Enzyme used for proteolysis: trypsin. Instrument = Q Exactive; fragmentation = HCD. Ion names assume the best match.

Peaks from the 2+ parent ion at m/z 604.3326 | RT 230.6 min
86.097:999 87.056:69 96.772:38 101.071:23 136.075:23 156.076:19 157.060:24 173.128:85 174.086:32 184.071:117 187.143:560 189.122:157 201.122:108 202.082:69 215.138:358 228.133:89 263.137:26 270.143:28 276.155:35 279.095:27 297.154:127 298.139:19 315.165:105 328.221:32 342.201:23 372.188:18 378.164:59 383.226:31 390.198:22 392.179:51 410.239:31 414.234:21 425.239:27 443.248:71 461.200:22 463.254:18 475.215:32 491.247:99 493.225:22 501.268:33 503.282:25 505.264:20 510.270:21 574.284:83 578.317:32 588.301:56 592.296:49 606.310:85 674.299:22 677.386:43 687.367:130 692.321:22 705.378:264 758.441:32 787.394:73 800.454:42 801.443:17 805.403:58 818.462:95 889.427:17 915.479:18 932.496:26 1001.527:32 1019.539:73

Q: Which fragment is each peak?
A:
ion	m/z
immonium L/I	86.097
a2	187.143
b2	215.138
b6	705.378
y2	189.122
b6-H2O	687.367
internal-INS-H2O	297.154
internal-NS-H2O	184.071
internal-SL	201.122
internal-INS	315.165
internal-LDYV	491.247
b7	818.462
internal-IN	228.133
b5	606.310
internal-SL-CO	173.128
b9	1019.539
b4	443.248
immonium N	87.056
internal-NS	202.082
internal-DYV	378.164
b5-H2O	588.301
internal-LDY	392.179
a6	677.386
b7-H2O	800.454
y3	276.155
a5	578.317
b9-H2O	1001.527
b3	328.221
internal-NS-CO	174.086
internal-DY	279.095
b4-H2O	425.239
b8	932.496
internal-YV	263.137
y5	503.282
internal-LLD	342.201
immonium Y	136.075
y4	390.198
internal-VINS	414.234
internal-LLDY	505.264
y4-H2O	372.188
b8-NH3	915.479

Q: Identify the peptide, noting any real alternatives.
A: TLLDYVINSLG
Probability: 99%

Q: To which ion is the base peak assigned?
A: The identity of the m/z 86.097 peak is immonium L/I: the immonium ion of leucine or isoleucine.

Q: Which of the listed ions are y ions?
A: y2, y3, y4 and y5.